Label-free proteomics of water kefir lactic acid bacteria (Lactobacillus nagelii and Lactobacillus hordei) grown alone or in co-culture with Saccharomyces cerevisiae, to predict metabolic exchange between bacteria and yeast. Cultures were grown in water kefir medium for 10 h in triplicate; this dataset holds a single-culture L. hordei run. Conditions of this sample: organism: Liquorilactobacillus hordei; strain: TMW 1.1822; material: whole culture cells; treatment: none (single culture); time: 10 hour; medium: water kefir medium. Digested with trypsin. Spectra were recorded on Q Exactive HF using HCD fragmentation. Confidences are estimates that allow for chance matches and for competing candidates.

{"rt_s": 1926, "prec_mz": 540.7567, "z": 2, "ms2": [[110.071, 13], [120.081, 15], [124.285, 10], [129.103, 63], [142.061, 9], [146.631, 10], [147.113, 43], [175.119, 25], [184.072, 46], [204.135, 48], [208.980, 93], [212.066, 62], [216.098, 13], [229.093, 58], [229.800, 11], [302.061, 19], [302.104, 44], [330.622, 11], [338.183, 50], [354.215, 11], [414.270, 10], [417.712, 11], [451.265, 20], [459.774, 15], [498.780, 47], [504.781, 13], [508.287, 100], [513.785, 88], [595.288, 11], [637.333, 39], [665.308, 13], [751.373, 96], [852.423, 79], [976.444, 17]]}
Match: NNTNEGLYR
Confidence: firm
Not ruled out: -
Mods: none
Chemical formula: C44H69N15O17
Precursor mass error: -0.7 ppm
Neutral mass: 1079.499 Da
Residues the ladder does not order: none
Fragment assignments: y1 +R at 175.119, y2 +Y at 338.183, y3 +L at 451.265, y4 +G at 508.287, y5 +E at 637.333, y6 +N at 751.373, y7 +T at 852.423, b2 +NN at 229.093, y7-H2O(2+) at 417.712, b2-NH3 at 212.066, internal-NT at 216.098